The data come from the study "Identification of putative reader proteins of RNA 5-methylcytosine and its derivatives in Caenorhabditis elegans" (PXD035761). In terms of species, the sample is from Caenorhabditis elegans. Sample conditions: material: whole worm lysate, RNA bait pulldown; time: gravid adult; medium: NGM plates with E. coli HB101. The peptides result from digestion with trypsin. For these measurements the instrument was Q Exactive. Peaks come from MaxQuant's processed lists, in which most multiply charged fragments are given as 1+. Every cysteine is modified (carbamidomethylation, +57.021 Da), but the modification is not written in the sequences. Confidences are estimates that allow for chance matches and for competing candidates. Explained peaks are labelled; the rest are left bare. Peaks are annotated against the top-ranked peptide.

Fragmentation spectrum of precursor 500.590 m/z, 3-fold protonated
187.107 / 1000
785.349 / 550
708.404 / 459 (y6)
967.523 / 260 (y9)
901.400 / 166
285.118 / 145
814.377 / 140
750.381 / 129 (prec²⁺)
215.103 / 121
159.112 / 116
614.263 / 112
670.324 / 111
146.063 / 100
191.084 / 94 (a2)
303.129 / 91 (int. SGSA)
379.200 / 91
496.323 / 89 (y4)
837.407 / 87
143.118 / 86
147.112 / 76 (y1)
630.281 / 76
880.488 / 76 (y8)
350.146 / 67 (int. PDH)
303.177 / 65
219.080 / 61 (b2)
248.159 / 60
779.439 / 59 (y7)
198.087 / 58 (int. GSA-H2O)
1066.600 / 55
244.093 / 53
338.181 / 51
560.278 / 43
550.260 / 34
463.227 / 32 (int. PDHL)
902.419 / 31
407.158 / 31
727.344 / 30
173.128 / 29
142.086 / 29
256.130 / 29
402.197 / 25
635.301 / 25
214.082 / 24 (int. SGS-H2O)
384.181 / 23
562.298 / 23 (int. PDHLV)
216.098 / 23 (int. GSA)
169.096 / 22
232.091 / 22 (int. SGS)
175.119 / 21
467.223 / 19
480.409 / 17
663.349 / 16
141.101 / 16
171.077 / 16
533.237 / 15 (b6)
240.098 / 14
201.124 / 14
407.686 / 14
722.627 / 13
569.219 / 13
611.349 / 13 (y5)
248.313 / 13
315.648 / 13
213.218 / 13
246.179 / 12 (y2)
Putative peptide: MSGSAVSTAPDHLVK, very high, 99%
PTMs: none | Formula: C63H106N18O22S | Calculated monoisotopic mass: 1498.7450 Da | Intensity explained: 31% | Cleavages seen: 9 of 14 | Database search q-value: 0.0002 | From protein: Serine/threonine-protein kinase spk-1 (spk-1, Q03563) | Position in protein: 587-601 | Organism: Caenorhabditis elegans | Neutral mass: 1498.748 Da | Residues the ladder does not order: M1-S2, G3-V6, H12-L13